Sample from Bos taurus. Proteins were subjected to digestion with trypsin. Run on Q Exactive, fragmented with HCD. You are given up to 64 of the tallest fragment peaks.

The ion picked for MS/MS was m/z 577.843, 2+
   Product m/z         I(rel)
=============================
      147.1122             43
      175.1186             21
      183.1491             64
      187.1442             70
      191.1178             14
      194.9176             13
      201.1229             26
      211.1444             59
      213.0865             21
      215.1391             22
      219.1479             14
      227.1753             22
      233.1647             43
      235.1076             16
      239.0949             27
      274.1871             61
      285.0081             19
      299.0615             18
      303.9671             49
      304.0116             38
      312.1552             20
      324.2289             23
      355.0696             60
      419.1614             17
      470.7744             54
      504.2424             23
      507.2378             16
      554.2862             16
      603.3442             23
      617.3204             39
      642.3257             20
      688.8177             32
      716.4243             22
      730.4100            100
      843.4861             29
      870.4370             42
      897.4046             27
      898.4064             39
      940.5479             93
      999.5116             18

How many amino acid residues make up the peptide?
Length: 10 residues.

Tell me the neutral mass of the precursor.
1153.671 Da [(m/z − 1.00728) × 2].

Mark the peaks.
175.1186 (y1), 274.1871 (y2), 504.2424 (y4), 617.3204 (y5), 730.4100 (y6), 843.4861 (y7), 940.5479 (y8), 470.7744 (y8^2), 215.1391 (b2), 187.1442 (a2), 324.2289 (int(LPI))

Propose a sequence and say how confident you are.
TLPILLDDVR (0.99)